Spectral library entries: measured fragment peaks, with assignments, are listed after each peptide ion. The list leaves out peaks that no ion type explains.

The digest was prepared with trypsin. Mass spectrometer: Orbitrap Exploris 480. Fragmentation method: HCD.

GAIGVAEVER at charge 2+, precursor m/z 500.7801
102.055 8 Imm-E
175.120 41 y1
242.152 6 b3
299.172 9 b4
403.232 6 y3
491.779 58 parent-H2O²⁺
532.269 12 y4
603.301 43 y5
702.377 18 y6
759.407 100 y7
872.494 15 y8
Probability: 99%

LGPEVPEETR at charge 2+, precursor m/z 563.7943
102.056 12 Imm-E
112.088 4 Imm-R-NH3
171.115 2 b2
175.119 12 y1
276.171 5 y2
284.127 13 int(GPE)
326.172 11 int(PEV)
379.206 3 b4-H2O
397.213 4 b4
478.739 25 y8²⁺
496.281 3 b5
631.308 100 y5
730.377 21 y6
859.423 8 y7
956.475 7 y8
1013.485 10 y9
Probability: 99%

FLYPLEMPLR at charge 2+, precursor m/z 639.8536
120.081 23 Imm-F
136.076 36 Imm-Y
175.121 6 y1
183.150 25 int(PL-CO)
211.145 16 int(PL)
233.166 43 a2
261.127 3 int(YP)
261.161 36 b2
340.190 4 int(PLE)
368.233 2 y3-NH3
385.259 5 y3
428.244 28 y7²⁺
509.776 16 y8²⁺
516.301 12 y4
645.342 17 y5
758.429 17 y6
838.458 3 y7-NH3
855.481 100 y7
1018.541 22 y8
Probability: 99%